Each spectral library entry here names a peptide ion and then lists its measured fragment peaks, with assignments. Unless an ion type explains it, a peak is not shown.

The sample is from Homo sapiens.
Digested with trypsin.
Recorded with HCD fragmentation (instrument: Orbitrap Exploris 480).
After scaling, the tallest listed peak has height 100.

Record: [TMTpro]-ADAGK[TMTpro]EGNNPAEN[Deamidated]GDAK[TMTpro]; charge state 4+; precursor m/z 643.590
938.476:25 (y6)
920.462:9 (y6-H2O)
809.433:39 (y5)
733.399:85 (b9(2+))
724.886:25 (b9-NH3(2+))
724.387:6 (b9-H2O(2+))
694.406:42 (y4)
676.377:54 (b8(2+))
637.385:23 (y3)
619.356:21 (b7(2+))
590.845:41 (b6(2+))
562.316:19 (b3)
526.324:100 (b5(2+))
522.358:81 (y2)
517.319:12 (b5-H2O(2+))
491.279:58 (b2)
451.320:98 (y1)
413.167:12 (internal-PAEN[Deamidated])
376.252:20 (b1)
348.257:6 (a1)
305.215:41 (cleaved tag)
298.140:22 (internal-PAE)
288.083:10 (internal-N[Deamidated]GD)
212.103:7 (internal-NP)
187.072:7 (internal-DA)
173.056:12 (internal-N[Deamidated]G)
169.098:38 (internal-PA)
159.077:8 (internal-DA-CO)
141.103:33 (internal-PA-CO)
Estimated probability: 99%

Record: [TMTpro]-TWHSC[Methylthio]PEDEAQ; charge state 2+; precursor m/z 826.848
965.430:41 (b5)
816.435:47 (b4)
788.437:19 (a4)
729.402:75 (b3)
701.406:36 (a3)
653.781:45 (b8(2+))
592.342:71 (b2)
564.347:38 (a2)
531.745:18 (b6(2+))
491.125:22 (internal-C[Methylthio]PED)
483.219:35 (b5(2+))
471.173:61 (internal-PEDE)
406.262:88 (b1)
378.270:21 (a1)
342.130:100 (internal-PED)
305.215:43 (cleaved tag)
218.114:33 (y2)
201.087:37 (y2-NH3)
147.077:94 (y1)
110.071:48 (H immonium)
Estimated probability: 99%

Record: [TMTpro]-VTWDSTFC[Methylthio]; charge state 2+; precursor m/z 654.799
976.507:5 (b6-H2O)
893.471:4 (b5)
875.461:4 (b5-H2O)
806.437:9 (b4)
691.412:5 (b3)
505.331:19 (b2)
487.320:6 (b2-H2O)
404.284:28 (b1)
376.289:7 (a1)
315.084:5 (y2)
305.215:9 (cleaved tag)
159.092:16 (W immonium)
120.081:100 (F immonium)
Estimated probability: 99%

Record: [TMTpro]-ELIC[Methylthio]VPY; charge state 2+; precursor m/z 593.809
809.428:17 (b4)
660.427:57 (b3)
547.341:53 (b2)
434.258:38 (b1)
279.134:100 (y2)
136.076:36 (Y immonium)
Estimated probability: 95%

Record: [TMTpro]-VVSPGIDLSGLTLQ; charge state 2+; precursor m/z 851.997
972.568:48 (b7)
857.548:16 (b6)
744.460:38 (b5)
590.384:100 (b3)
572.372:16 (b3-H2O)
503.353:49 (b2)
404.284:51 (b1)
383.193:41 (internal-PGID)
376.288:21 (a1)
305.215:25 (cleaved tag)
260.162:18 (y2)
215.139:16 (internal-LT)
197.129:12 (internal-LT-H2O)
147.077:82 (y1)
Estimated probability: 99%